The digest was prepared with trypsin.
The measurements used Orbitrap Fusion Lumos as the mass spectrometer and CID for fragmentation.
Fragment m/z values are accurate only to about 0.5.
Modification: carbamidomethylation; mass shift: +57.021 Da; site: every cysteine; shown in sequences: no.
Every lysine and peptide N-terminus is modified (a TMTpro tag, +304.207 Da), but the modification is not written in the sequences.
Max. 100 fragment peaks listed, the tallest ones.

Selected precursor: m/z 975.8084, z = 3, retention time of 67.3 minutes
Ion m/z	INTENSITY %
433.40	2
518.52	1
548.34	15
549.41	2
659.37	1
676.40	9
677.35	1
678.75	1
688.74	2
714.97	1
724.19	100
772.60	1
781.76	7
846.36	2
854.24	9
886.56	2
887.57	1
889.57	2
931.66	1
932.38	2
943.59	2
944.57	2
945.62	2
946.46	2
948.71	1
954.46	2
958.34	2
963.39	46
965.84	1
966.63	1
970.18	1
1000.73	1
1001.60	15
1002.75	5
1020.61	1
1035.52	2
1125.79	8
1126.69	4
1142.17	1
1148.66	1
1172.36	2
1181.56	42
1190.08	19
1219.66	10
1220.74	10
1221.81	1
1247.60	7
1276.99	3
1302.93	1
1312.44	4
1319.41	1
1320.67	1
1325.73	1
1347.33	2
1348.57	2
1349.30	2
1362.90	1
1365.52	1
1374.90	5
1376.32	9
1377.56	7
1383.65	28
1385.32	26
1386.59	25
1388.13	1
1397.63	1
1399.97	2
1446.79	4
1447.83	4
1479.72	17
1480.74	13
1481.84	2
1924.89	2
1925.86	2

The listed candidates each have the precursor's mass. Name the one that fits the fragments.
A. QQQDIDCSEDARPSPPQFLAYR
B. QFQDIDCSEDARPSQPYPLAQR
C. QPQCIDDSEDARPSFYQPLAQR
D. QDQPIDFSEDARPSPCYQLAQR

D
Ion types: b and y; matched: 2 for A, 6 for B, 8 for C and 25 for D.

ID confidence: near certain, 99%
Marked peaks: 1035.52 (y8), 1219.66 (y10), 1446.79 (y12), 724.19 (y12^2), 781.76 (y13^2), 1924.89 (y16), 963.39 (y16^2), 1125.79 (y19^2), 548.34 (b2), 676.40 (b3), 886.56 (b5), 1001.60 (b6), 1479.72 (b10), 854.24 (b12^2), 1276.99 (b19^2), 1312.44 (b20^2), 1376.32 (b21^2), 549.41 (b2 isotope), 677.35 (b3 isotope), 887.57 (b5 isotope), 1002.75 (b6 isotope), 1447.83 (y12 isotope), 1480.74 (b10 isotope), 1925.86 (y16 isotope)